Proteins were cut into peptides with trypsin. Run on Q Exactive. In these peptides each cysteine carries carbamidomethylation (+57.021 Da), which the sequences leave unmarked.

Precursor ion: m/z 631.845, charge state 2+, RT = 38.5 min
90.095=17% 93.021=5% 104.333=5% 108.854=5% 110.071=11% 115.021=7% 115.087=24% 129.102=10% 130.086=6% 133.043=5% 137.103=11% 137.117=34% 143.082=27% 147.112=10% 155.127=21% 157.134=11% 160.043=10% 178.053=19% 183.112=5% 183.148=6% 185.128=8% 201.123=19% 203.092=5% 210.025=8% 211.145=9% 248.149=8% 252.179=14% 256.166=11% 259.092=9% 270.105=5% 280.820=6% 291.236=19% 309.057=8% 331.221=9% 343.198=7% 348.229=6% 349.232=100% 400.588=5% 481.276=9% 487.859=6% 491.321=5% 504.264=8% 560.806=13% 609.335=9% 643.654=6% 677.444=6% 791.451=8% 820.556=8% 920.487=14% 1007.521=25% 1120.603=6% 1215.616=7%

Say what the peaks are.
155.127: y1, 291.236: y2, 791.451: y6, 920.487: y7, 1007.521: y8, 504.264: y8^2, 1120.603: y9, 560.806: y9^2, 143.082: b2, 256.166: b3, 343.198: b4, 137.117: y1-H2O, 115.087: a2

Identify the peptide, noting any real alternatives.
1) AALSEEELEK[+8.0142]K[+8.0142] (prob. 0.99)

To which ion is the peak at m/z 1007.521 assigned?
At m/z 1007.521: y8, corresponding to the last 8 residues (SEEELEKK), charge 1+.